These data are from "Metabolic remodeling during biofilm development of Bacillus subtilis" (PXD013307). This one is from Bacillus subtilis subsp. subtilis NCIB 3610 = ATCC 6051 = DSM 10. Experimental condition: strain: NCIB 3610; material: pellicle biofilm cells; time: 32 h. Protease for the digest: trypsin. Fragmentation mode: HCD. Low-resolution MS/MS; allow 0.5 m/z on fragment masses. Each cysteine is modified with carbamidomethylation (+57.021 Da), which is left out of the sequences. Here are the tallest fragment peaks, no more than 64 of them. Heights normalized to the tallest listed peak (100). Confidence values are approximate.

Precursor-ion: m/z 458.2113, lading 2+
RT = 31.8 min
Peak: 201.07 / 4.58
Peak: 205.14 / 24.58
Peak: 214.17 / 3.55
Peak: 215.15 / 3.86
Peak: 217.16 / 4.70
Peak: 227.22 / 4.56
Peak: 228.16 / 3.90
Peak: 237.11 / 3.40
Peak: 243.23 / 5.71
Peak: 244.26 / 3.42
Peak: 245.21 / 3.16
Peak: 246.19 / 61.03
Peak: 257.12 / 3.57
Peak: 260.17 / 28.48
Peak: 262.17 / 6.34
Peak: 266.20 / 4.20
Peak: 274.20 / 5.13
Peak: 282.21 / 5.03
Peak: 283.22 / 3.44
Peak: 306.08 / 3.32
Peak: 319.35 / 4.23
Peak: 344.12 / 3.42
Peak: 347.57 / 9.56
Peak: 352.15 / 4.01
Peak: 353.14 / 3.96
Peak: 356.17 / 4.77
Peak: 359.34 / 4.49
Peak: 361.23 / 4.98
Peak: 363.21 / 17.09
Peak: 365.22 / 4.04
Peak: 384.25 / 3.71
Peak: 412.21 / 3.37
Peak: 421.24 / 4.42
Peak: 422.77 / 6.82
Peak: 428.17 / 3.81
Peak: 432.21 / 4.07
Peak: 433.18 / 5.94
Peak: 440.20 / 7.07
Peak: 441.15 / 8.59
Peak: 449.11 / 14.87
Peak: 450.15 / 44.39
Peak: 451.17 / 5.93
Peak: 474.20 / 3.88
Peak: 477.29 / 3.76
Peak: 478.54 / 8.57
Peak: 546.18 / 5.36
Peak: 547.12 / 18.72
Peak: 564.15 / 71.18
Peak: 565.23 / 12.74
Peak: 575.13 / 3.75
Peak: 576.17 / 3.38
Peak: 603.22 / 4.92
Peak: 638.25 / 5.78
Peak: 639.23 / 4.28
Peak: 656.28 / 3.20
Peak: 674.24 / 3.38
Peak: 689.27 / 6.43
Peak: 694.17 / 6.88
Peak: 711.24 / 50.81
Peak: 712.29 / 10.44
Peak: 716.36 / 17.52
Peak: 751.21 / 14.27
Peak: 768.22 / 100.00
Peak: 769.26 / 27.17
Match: FGFNSGMR (very strong)
PTMs: none
Molecular formula: C40H58N12O11S
Error: +1.3 ppm
Cleavages seen: 6 of 7
Organism: Bacillus subtilis
Measured neutral mass: 914.408 Da
Assignments: y2 +MR 306.08, y3 +G 363.21, y4 +S 450.15, y5 +N 564.15, y6 +F 711.24, y7 +G 768.22, b2 +FG 205.14, b3 +F 352.15, y4-H2O 432.21, y5-H2O 546.18, y5-NH3 547.12, y7-NH3 751.21, y4 13C 451.17, y5 13C 565.23, y6 13C 712.29, y7 13C 769.26